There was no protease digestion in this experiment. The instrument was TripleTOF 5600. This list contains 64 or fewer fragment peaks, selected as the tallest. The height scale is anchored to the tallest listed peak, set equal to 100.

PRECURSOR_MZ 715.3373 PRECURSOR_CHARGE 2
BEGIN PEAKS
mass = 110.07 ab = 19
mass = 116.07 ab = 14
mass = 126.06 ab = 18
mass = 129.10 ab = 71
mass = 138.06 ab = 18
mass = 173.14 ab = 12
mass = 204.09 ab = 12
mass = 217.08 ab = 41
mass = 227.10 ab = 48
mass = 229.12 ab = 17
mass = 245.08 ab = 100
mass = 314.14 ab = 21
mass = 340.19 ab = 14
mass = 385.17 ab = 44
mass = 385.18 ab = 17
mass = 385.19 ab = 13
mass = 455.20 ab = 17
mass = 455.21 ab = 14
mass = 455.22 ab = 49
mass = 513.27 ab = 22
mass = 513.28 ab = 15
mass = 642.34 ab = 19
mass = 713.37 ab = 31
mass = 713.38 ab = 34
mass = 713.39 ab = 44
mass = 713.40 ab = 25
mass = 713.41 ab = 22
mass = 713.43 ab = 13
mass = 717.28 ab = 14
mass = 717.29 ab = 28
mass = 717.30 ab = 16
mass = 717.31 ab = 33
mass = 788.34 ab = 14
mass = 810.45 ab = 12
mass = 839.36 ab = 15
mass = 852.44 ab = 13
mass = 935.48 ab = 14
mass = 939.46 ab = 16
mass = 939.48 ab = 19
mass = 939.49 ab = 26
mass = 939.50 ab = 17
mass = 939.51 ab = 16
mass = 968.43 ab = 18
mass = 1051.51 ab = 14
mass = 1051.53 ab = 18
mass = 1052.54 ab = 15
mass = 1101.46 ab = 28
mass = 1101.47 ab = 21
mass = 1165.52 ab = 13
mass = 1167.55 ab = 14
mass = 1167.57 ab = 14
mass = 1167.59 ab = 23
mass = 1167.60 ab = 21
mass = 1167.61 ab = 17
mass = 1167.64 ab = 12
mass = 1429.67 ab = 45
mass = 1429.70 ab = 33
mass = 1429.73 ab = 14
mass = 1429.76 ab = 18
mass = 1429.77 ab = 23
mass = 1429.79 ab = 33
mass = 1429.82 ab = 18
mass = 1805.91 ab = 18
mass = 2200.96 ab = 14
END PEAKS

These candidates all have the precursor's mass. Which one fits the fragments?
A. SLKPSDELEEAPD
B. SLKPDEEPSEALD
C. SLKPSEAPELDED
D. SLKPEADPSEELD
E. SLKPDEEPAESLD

C.

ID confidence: very high, 99%
Matched peaks:
- y6, 717.29
- y7, 788.34
- y10, 1101.46
- b6, 642.34
- b7, 713.38
- b8, 810.45
- b9, 939.48
- b10, 1052.54
- b11, 1167.59
- y2-18, 245.08
- precursor, 1429.67